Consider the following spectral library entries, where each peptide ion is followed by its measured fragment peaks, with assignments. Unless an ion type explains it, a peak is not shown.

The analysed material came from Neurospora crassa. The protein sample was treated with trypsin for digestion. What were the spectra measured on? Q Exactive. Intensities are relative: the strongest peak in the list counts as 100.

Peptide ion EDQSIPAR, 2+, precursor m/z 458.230
- [343.209,100] [y(3)]
- [175.119,51] [y(1)]
- [543.326,40] [y(5)]
- [326.182,25] [y(3)-NH3]
- [227.067,23] [b(2)-H2O]
- [101.072,19] [imm(Q)]
- [456.296,14] [y(4)]
- [671.384,11] [y(6)]
- [244.093,11] [int(DQ)]
- [102.055,11] [a(1)]
- [654.362,10] [y(6)-NH3]
- [355.125,10] [b(3)-H2O]
- [169.098,10] [int(PA)]
- [141.102,8] [int(PA-CO)]
- [246.157,8] [y(2)]
- [442.161,6] [b(4)-H2O]
- [112.087,6] [imm(R-NH3)]
- [217.082,6] [a(2)]
- [158.092,5] [y(1)-NH3]
- [245.076,5] [b(2)]
Match confidence: 0.99

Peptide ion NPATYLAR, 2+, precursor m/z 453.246
- [623.352,100] [y(5)]
- [175.119,100] [y(1)]
- [359.240,87] [y(3)]
- [694.389,65] [y(6)]
- [522.305,62] [y(4)]
- [246.157,41] [y(2)]
- [136.076,38] [imm(Y)]
- [141.103,35] [int(PA-CO)]
- [266.115,32] [b(3)-NH3]
- [195.076,30] [b(2)-NH3]
- [212.103,28] [b(2)]
- [169.097,24] [int(PA)]
- [158.093,23] [y(1)-NH3]
- [157.134,17] [int(LA-CO)]
- [229.129,16] [y(2)-NH3]
- [185.128,15] [int(LA)]
- [184.108,9] [a(2)]
- [676.379,8] [y(6)-H2O]
- [342.215,8] [y(3)-NH3]
- [270.145,6] [int(PAT)]
- [252.135,6] [int(PAT-H2O)]
- [605.340,6] [y(5)-H2O]
- [112.087,5] [imm(R-NH3)]
- [791.441,5] [y(7)]
Match confidence: 0.99

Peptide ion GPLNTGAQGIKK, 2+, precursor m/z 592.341
- [155.082,100] [b(2)]
- [127.087,85] [a(2)]
- [129.103,77] [y(1)-H2O]
- [916.525,38] [y(9)]
- [701.435,32] [y(7)]
- [802.481,25] [y(8)]
- [275.208,20] [y(2)]
- [183.149,16] [int(PL-CO)]
- [147.113,15] [y(1)]
- [268.165,14] [b(3)]
- [130.086,14] [y(1)-NH3]
- [445.314,14] [y(4)]
- [899.487,13] [y(9)-NH3]
- [1029.602,12] [y(10)]
- [250.154,12] [b(3)-H2O]
- [240.170,7] [a(3)]
- [101.072,6] [imm(Q)]
- [325.188,5] [int(PLN)]
- [211.145,4] [int(PL)]
- [1012.586,4] [y(10)-NH3]
- [644.406,4] [y(6)]
- [158.092,4] [int(QG-CO)]
- [898.523,4] [y(9)-H2O]
- [216.098,4] [int(NT)]
- [556.343,3] [y(5)-NH3]
- [129.066,3] [int(GA)]
- [186.088,3] [int(QG)]
Match confidence: 0.99

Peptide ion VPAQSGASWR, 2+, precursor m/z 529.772
- [175.119,100] [y(1)]
- [862.418,77] [y(8)]
- [663.320,61] [y(6)]
- [791.382,46] [y(7)]
- [101.071,40] [imm(Q)]
- [158.093,32] [y(1)-NH3]
- [169.134,29] [a(2)]
- [197.129,27] [b(2)]
- [576.289,26] [y(5)]
- [959.460,22] [y(9)]
- [112.087,13] [imm(R-NH3)]
- [448.230,10] [y(3)]
Match confidence: 0.99